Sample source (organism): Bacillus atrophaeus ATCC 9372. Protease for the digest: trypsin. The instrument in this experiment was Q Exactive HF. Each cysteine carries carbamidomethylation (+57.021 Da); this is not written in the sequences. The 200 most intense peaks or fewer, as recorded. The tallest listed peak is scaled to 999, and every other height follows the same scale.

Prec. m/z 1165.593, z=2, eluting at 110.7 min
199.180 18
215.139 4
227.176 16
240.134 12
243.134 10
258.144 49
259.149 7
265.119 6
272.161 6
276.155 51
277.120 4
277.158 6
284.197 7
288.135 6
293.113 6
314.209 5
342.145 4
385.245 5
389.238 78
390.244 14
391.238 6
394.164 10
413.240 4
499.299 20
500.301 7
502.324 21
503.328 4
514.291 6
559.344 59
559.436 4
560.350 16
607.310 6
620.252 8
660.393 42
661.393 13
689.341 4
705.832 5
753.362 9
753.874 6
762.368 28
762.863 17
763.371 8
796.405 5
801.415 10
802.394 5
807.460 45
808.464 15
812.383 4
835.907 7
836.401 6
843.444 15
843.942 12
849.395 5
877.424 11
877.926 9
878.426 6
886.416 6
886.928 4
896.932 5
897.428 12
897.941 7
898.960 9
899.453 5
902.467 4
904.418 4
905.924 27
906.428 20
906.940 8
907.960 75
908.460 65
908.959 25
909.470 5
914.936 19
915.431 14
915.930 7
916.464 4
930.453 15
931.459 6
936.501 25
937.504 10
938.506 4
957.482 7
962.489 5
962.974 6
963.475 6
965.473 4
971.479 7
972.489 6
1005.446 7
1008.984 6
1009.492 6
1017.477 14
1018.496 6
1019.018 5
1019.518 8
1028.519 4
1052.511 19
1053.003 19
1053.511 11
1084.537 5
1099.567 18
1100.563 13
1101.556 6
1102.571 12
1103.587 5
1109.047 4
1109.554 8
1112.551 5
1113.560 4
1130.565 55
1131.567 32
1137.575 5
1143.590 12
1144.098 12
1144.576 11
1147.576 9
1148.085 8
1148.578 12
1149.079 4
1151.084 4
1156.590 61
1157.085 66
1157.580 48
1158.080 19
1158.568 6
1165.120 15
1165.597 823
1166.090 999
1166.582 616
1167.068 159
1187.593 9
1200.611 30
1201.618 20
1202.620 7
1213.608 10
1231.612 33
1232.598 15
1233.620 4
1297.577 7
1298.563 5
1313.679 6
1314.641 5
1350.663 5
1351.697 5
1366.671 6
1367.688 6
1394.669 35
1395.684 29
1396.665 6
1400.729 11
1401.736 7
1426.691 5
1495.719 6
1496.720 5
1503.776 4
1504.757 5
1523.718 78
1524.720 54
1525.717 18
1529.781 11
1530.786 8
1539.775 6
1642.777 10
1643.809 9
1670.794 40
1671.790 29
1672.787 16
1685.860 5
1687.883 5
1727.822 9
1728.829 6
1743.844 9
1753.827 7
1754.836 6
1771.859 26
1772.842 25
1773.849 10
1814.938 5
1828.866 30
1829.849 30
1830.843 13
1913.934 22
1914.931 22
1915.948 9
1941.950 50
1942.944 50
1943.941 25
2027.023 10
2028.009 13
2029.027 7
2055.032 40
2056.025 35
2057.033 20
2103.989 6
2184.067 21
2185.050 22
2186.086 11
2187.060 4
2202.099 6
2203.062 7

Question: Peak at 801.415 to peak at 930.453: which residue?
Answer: They sit 129.038 apart, and that matches glutamate (E) (residue mass 129.043).

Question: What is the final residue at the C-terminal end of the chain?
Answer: Lysine, i.e. K.

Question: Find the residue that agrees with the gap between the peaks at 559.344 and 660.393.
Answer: The gap comes to 101.049. The residue that fits is threonine (T), residue mass 101.048.

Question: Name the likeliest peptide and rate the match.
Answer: LLSSDERESITYEFTGLLEK - 99%

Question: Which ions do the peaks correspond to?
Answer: y2 276.155 | y3 389.238 | y4 502.324 | y5 559.344 | y6 660.393 | y7 807.460 | y8 936.501 | y9 1099.567 | y10 1200.611 | y11 1313.679 | y12 1400.729 | y13 1529.781 | y14 1685.860 | y14^2 843.444 | y15 1814.938 | y15^2 907.960 | y16^2 965.473 | y17^2 1008.984 | y18 2103.989 | y18^2 1052.511 | y19^2 1109.047 | b2 227.176 | b3 314.209 | b7 801.415 | b8 930.453 | b9 1017.477 | b10 1130.565 | b11 1231.612 | b12 1394.669 | b13 1523.718 | b13^2 762.368 | b14 1670.794 | b14^2 835.907 | b15 1771.859 | b15^2 886.416 | b16 1828.866 | b16^2 914.936 | b17 1941.950 | b17^2 971.479 | b18 2055.032 | b19 2184.067 | y2-18 258.144 | y15-18^2 898.960 | b10-18 1112.551 | b11-18 1213.608 | b11-18^2 607.310 | b12-17^2 689.341 | b13-18^2 753.362 | b15-18 1753.827 | b15-18^2 877.424 | b16-18^2 905.924 | b17-18^2 962.489 | b17-17^2 962.974 | b18-18^2 1019.018 | b18-17^2 1019.518 | a2 199.180 | a10 1102.571 | a13 1495.719 | a15 1743.844 | a18 2027.023 | precursor-18^2 1156.590 | precursor^2 1165.597 | int. IT 215.139 | int. LE 243.134 | int. TY 265.119 | int. TGL 272.161 | int. EF 277.120 | int. GLL 284.197 | int. YE 293.113 | int. TGLL 385.245 | int. TYE 394.164 | int. GLLE 413.240 | y2-18 iso1 259.149 | y2 iso1 277.158 | y3 iso1 390.244 | y4 iso1 503.328 | y5 iso1 560.350 | y6 iso1 661.393 | b13^2 iso1 762.863 | y7 iso1 808.464 | b14^2 iso1 836.401 | y14^2 iso1 843.942 | b15-18^2 iso1 877.926 | b15-18^2 iso2 878.426 | b16-18^2 iso1 906.428 | y15^2 iso1 908.460 | y15^2 iso2 908.959 | b16^2 iso1 915.431 | b16^2 iso2 915.930 | b8 iso1 931.459 | y8 iso1 937.504 | y8 iso2 938.506 | b17-17^2 iso1 963.475 | y17^2 iso1 1009.492 | y9 iso1 1100.563 | y19^2 iso1 1109.554 | b10-18 iso1 1113.560 | b10 iso1 1131.567 | precursor-18^2 iso1 1157.085 | precursor-18^2 iso2 1157.580 | precursor-18^2 iso3 1158.080 | precursor^2 iso1 1166.090 | precursor^2 iso2 1166.582 | y10 iso1 1201.618 | y10 iso2 1202.620 | b12 iso1 1395.684 | y12 iso1 1401.736 | a13 iso1 1496.720 | b13 iso1 1524.720 | b13 iso2 1525.717 | y13 iso1 1530.786 | b14 iso1 1671.790 | b14 iso2 1672.787 | b15-18 iso1 1754.836 | b17 iso1 1942.944 | b17 iso2 1943.941 | a18 iso1 2028.009 | a18 iso2 2029.027 | b18 iso1 2056.025 | b18 iso2 2057.033